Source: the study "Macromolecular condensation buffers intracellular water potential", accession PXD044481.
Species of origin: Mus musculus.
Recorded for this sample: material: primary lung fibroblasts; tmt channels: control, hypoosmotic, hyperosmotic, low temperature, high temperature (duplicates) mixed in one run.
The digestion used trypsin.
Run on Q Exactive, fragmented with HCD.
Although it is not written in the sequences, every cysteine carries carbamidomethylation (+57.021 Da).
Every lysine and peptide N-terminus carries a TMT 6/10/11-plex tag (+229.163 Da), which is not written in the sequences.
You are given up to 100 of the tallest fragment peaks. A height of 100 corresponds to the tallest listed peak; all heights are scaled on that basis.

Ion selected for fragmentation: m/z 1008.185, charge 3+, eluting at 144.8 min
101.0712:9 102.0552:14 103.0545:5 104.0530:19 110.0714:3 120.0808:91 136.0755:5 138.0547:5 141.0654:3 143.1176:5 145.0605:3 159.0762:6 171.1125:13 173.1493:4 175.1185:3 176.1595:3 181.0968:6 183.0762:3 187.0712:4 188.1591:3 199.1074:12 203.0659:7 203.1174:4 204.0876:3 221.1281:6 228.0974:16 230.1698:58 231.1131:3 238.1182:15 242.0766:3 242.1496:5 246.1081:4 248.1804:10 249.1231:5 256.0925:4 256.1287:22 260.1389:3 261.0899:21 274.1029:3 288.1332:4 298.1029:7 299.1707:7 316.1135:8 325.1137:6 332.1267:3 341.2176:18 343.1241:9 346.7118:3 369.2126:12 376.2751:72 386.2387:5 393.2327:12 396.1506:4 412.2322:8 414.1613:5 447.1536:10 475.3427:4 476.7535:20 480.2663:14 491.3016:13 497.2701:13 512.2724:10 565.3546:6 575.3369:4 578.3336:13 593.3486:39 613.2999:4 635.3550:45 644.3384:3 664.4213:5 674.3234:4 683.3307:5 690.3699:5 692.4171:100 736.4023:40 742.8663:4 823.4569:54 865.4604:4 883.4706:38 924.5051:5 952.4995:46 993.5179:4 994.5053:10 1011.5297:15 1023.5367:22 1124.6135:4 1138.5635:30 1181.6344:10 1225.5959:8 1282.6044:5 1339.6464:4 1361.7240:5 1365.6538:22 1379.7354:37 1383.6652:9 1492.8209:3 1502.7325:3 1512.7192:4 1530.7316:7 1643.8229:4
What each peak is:
y1	376.28
y2	491.30
y3	578.33
y4	635.36
y5	736.40
y6	883.47
y7	1011.53
y8	1124.61
y9	1181.63
y11	1379.74
y11(2+)	690.37
y12	1492.82
b1	393.23
b2	480.27
b3	593.35
b4	692.42
b5	823.46
b6	952.50
b7	1023.54
b8	1138.56
b9	1225.60
b11	1383.67
b12	1530.73
b13	1643.82
y6-H2O	865.46
y7-H2O	993.52
y7-NH3	994.51
y11-H2O	1361.72
b3-H2O	575.34
b11-H2O	1365.65
b12-H2O	1512.72
a3	565.35
a4	664.42
a6	924.51
a12	1502.73
internal GT-H2O	141.07
internal GL-CO	143.12
internal SG	145.06
internal GT	159.08
internal GL	171.11
internal PT-H2O	181.10
internal AD	187.07
internal PT	199.11
internal DS	203.07
internal TF-CO	221.13
internal SGT-H2O	228.10
internal TF-H2O	231.11
internal PTG-H2O	238.12
internal LQ	242.15
internal SGT	246.11
internal TF	249.12
internal ADS-H2O	256.09
internal PTG	256.13
internal ME	261.09
internal ADS	274.10
internal EAD-H2O	298.10
internal GLQ	299.17
internal EAD	316.11
internal MEA	332.13
internal LPTG	369.21
internal MEAD	447.15
internal PTGLQ	497.27
internal PTGLQF	644.34
imm Q	101.07
imm E	102.06
imm M	104.05
imm F	120.08
imm Y	136.08
intact tag	230.17
Plausible peptides:
- YSLVMEADSGTFLPTGLQFTGSDK 0.99
Mods: only the fixed ones; Calculated mass: 3021.5411 Da; Cleavages seen: 21 of 23; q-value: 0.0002; Taxon: Mus musculus